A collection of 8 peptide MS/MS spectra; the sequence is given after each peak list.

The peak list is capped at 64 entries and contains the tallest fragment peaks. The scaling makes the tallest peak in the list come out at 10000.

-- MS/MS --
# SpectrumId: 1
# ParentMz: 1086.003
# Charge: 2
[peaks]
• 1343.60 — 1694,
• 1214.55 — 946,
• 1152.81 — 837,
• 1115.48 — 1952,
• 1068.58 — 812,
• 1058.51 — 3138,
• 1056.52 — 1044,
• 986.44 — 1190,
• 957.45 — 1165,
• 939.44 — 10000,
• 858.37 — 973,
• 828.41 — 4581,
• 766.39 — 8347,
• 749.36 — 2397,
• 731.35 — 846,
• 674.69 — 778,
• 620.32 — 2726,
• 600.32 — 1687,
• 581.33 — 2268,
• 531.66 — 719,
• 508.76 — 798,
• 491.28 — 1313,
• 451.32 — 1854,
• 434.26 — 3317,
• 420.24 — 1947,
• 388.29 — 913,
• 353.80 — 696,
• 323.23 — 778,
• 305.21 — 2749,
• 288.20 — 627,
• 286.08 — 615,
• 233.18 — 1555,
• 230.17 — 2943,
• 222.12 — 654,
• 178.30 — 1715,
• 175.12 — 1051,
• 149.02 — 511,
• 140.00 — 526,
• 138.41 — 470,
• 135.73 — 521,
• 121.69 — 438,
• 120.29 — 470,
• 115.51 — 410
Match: [+304.2071]-EFC[+45.9877]QQEVEPMC[+45.9877]K[+304.2071]
Estimated confidence: 90%
Protein match: Ubiquitin thioesterase OTUB1 (Otub1, Q7TQI3) | Organism: Mus musculus
Assigned peaks: [(305.21, "cleaved tag"), (434.26, "b1"), (451.32, "y1"), (581.33, "b2"), (600.32, "y2"), (731.35, "y3"), (828.41, "y4"), (858.37, "b4"), (939.44, "y5-18"), (957.45, "y5"), (986.44, "b5"), (1056.52, "y6"), (1115.48, "b6"), (1214.55, "b7"), (1343.60, "b8")]

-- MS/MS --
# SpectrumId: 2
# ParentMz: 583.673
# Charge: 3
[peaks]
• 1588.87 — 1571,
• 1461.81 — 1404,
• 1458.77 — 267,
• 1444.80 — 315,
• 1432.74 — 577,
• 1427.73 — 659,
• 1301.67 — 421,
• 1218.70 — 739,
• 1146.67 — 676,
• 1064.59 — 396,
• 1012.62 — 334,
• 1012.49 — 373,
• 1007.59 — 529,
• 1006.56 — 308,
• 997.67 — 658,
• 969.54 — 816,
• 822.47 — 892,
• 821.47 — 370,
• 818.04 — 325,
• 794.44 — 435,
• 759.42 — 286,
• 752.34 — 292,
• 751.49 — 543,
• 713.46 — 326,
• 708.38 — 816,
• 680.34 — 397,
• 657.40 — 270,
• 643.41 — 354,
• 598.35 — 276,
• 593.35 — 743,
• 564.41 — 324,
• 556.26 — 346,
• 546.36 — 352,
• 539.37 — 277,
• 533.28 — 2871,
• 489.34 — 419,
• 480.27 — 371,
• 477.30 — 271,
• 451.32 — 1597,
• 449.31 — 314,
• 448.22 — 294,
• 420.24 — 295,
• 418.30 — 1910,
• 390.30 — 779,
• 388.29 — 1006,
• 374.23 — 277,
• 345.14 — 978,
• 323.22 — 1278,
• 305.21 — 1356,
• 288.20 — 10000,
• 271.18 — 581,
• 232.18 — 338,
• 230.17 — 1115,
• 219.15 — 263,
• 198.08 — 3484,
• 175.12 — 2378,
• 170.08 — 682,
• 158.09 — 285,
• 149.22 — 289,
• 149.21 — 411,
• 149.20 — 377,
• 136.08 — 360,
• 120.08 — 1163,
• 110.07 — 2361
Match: [+304.2071]-K[+304.2071]FIC[+45.9877]ISDLR
Estimated confidence: 90%
Protein match: Pre-mRNA-processing-splicing factor 8 (Prpf8, Q99PV0) | Organism: Mus musculus
Assigned peaks: [(120.08, "imm(F)"), (158.09, "y1-17"), (175.12, "y1"), (271.18, "y2-17"), (288.20, "y2"), (305.21, "cleaved tag"), (752.34, "y6"), (997.67, "b3"), (1012.49, "y8"), (1146.67, "b4"), (1461.81, "b7")]

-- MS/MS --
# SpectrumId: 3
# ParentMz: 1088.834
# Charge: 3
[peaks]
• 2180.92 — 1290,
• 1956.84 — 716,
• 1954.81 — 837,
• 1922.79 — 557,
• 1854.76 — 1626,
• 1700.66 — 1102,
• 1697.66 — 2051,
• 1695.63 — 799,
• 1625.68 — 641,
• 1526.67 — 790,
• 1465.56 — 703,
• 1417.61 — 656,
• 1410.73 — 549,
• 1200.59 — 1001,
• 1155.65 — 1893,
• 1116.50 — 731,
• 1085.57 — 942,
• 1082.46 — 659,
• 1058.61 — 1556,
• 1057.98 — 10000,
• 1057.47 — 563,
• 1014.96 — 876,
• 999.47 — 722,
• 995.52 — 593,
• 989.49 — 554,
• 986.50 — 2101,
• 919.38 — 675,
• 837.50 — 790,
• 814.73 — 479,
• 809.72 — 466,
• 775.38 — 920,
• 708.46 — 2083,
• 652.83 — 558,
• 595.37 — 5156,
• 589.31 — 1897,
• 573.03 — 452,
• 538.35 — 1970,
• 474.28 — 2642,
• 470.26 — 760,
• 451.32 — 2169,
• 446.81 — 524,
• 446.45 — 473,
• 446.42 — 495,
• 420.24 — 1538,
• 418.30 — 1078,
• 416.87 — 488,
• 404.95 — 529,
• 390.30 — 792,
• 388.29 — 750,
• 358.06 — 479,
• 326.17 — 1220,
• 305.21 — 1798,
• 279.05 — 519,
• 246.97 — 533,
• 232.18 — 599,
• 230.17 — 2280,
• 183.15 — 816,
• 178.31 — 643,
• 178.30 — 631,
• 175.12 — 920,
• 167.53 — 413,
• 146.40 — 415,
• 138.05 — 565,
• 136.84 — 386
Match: [+304.2071]-DK[+304.2071]STDC[+45.9877]C[+45.9877]GDNDPIDVC[+45.9877]EIGSK[+304.2071]
Estimated confidence: 90%
Protein match: Inorganic pyrophosphatase 2, mitochondrial (Ppa2, Q91VM9) | Organism: Mus musculus
Assigned peaks: [(305.21, "cleaved tag"), (326.17, "int(DPI)"), (420.24, "b1"), (451.32, "y1"), (538.35, "y2"), (595.37, "y3"), (652.83, "b6^2+"), (708.46, "y4"), (837.50, "y5"), (919.38, "b11-17^2+"), (986.50, "y6"), (1085.57, "y7"), (1155.65, "b5"), (1200.59, "y8"), (1410.73, "y10"), (1625.68, "b9"), (1854.76, "b11")]

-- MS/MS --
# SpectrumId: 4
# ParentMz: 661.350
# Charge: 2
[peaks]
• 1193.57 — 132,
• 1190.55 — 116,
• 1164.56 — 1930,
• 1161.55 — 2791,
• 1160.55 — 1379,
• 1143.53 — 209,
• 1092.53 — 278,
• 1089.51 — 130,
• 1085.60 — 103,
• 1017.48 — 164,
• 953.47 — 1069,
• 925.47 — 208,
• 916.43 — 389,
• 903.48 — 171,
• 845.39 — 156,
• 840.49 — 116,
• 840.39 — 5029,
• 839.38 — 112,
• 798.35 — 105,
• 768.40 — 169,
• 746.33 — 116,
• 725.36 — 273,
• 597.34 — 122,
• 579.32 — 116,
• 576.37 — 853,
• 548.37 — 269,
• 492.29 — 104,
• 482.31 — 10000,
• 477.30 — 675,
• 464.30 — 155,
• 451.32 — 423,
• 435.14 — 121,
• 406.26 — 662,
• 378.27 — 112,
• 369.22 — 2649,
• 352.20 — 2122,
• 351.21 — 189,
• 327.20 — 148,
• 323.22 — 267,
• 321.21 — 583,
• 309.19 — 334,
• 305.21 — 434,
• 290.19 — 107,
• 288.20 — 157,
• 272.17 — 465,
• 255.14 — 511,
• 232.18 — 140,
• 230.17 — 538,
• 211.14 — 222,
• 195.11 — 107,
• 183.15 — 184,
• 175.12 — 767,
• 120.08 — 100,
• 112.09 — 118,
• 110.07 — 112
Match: [+304.2071]-TAVC[+45.9877]DIPPR
Estimated confidence: 90%
Assigned peaks: [(112.09, "imm(R-17)"), (175.12, "y1"), (183.15, "int(IP-28)"), (195.11, "int(PP)"), (211.14, "int(IP)"), (255.14, "y2-17"), (272.17, "y2"), (305.21, "cleaved tag"), (351.21, "y3-18"), (352.20, "y3-17"), (369.22, "y3"), (378.27, "a1"), (406.26, "b1"), (435.14, "int(AVC[+45.9877]D)"), (464.30, "y4-18"), (477.30, "b2"), (482.31, "y4"), (548.37, "a3"), (576.37, "b3"), (579.32, "y5-18"), (597.34, "y5"), (725.36, "b4"), (746.33, "y6"), (840.39, "b5"), (845.39, "y7"), (916.43, "y8"), (925.47, "a6"), (953.47, "b6")]

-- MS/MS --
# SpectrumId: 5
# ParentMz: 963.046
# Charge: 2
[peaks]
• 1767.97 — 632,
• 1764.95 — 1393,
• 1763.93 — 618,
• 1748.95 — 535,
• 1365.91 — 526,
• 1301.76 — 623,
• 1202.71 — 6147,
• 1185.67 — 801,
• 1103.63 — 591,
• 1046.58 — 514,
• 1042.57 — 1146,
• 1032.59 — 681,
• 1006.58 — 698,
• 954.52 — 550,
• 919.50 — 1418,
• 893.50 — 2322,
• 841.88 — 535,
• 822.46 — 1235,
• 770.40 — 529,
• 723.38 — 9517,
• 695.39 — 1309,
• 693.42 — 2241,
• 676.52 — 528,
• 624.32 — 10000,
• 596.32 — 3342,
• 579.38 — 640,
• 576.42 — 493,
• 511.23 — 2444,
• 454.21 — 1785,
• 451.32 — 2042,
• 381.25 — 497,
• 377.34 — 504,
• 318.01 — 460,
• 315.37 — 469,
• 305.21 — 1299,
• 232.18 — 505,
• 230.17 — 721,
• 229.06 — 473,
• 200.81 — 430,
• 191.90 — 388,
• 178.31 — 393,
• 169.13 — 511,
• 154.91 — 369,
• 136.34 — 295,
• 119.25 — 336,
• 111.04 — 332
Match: [+304.2071]-C[+45.9877]GLVPVLAENQK[+304.2071]
Estimated confidence: 90%
Protein match: Lactotransferrin (Ltf, P08071) | Organism: Mus musculus
Assigned peaks: [(305.21, "cleaved tag"), (381.25, "int(PVLA)"), (451.32, "y1"), (454.21, "b1"), (511.23, "b2"), (579.38, "y2"), (596.32, "a3"), (624.32, "b3"), (693.42, "y3"), (695.39, "a4"), (723.38, "b4"), (822.46, "y4"), (893.50, "y5"), (919.50, "b6"), (1006.58, "y6"), (1032.59, "b7"), (1103.63, "b8"), (1185.67, "y8-17"), (1202.71, "y8"), (1301.76, "y9")]

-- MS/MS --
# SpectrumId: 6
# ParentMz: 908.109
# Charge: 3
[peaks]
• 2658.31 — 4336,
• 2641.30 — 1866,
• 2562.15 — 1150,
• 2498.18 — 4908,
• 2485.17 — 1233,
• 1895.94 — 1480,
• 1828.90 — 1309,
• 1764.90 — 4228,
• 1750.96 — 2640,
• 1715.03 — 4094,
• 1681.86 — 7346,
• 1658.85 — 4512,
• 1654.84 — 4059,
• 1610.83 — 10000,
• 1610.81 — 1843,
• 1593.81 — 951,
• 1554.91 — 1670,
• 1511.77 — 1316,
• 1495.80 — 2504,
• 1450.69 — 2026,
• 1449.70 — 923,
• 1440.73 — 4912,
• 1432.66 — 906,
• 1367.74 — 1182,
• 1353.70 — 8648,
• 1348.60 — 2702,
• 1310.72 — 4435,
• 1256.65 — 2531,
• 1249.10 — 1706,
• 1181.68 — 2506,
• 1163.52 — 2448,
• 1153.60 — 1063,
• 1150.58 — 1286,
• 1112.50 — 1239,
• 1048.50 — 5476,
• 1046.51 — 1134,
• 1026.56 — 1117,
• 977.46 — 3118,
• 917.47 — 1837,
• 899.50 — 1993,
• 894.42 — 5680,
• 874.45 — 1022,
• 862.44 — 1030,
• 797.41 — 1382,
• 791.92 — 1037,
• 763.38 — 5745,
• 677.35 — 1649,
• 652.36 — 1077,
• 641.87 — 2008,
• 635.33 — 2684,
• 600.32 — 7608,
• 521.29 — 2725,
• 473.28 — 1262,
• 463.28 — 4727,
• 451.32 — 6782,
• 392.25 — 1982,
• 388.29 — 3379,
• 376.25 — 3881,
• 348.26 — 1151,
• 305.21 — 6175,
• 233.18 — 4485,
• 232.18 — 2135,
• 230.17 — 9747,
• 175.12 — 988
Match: [+304.2071]-SENK[+304.2071]NEGQDAM[+15.9949]MYC[+45.9877]K[+304.2071]
Estimated confidence: 85%
Protein match: Neuroplastin (Nptn, P97300) | Organism: Mus musculus
Assigned peaks: [(305.21, "cleaved tag"), (392.25, "b1"), (451.32, "y1"), (521.29, "b2"), (600.32, "y2"), (635.33, "b3"), (763.38, "y3"), (797.41, "b9-17^2+"), (894.42, "y4"), (977.46, "y5-64"), (1048.50, "y6-64"), (1112.50, "y6"), (1163.52, "y7-64"), (1181.68, "b5"), (1310.72, "b6"), (1348.60, "y9-64"), (1367.74, "b7"), (1495.80, "b8"), (1593.81, "b9-17"), (1610.83, "b9"), (1681.86, "b10"), (1764.90, "b11-64"), (1828.90, "b11"), (1895.94, "b12-64")]

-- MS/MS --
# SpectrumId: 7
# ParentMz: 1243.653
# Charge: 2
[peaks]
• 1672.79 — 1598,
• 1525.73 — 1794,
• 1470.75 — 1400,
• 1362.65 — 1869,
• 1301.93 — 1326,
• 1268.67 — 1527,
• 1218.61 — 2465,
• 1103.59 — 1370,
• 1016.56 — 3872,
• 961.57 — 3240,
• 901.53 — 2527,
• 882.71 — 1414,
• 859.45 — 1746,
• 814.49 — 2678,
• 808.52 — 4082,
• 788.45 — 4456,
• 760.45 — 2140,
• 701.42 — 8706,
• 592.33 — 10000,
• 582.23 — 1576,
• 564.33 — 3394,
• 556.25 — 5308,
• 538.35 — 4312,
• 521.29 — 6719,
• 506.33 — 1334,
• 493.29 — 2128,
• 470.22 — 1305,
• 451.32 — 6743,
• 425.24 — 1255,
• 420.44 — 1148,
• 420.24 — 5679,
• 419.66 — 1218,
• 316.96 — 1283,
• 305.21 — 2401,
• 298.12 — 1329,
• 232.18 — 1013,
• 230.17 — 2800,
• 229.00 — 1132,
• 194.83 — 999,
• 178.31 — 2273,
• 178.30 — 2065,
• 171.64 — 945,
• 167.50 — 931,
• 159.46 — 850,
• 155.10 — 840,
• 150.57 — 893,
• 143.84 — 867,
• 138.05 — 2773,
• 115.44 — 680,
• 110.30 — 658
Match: [TMTpro]-DTAPVLDSDGSYFIYSK[TMTpro]
Estimated confidence: 99%
Modified residues: a TMTpro tag on the N-terminus and a TMTpro tag on K17
Assigned peaks: [(305.21, "cleaved tag"), (420.24, "b1"), (425.24, "int(PVLD)"), (451.32, "y1"), (493.29, "a2"), (521.29, "b2"), (538.35, "y2"), (564.33, "a3"), (592.33, "b3"), (701.42, "y3"), (760.45, "a5"), (788.45, "b5"), (814.49, "y4"), (901.53, "b6"), (961.57, "y5"), (1016.56, "b7"), (1103.59, "b8"), (1218.61, "b9"), (1268.67, "y8"), (1470.75, "y10"), (1525.73, "b12"), (1672.79, "b13")]

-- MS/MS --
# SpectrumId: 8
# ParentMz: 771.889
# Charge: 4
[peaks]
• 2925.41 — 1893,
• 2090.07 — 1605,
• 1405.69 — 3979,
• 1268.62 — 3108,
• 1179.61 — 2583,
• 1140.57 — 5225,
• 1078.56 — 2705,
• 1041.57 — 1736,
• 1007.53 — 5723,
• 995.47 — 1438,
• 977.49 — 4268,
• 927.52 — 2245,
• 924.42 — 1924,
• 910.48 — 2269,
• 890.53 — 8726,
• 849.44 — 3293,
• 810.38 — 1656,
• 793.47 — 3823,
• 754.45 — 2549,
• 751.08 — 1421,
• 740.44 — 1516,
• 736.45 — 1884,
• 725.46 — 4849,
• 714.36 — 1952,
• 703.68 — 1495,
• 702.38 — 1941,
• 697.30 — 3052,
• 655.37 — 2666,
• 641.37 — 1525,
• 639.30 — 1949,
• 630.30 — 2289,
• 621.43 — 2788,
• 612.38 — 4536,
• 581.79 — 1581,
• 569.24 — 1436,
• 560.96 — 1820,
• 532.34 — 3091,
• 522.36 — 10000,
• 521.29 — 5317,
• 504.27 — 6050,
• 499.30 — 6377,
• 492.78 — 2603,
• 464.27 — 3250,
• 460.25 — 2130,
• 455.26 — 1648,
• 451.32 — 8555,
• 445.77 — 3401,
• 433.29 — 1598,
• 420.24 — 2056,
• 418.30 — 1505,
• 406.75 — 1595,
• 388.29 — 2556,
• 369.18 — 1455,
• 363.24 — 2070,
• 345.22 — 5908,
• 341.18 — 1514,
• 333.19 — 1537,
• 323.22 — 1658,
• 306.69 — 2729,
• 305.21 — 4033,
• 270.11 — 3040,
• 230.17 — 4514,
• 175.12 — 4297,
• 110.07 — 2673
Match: [+304.2071]-DC[+45.9877]QLNAHK[+304.2071]DHQYQFLEDAVR
Estimated confidence: 90%
Protein match: Transcription intermediary factor 1-beta (Trim28, Q62318) | Organism: Mus musculus
Assigned peaks: [(110.07, "imm(H)"), (175.12, "y1"), (305.21, "cleaved tag"), (345.22, "y3"), (420.24, "b1"), (460.25, "y4"), (569.24, "b2"), (697.30, "b3"), (702.38, "y6"), (810.38, "b4"), (849.44, "y7"), (924.42, "b5"), (995.47, "b6"), (1140.57, "y9"), (1268.62, "y10"), (1405.69, "y11"), (2090.07, "y14")]

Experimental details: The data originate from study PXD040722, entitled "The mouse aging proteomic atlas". The specimen is from Mus musculus. The peptides come from proteins digested with trypsin. Analysis was carried out on Orbitrap Fusion Lumos.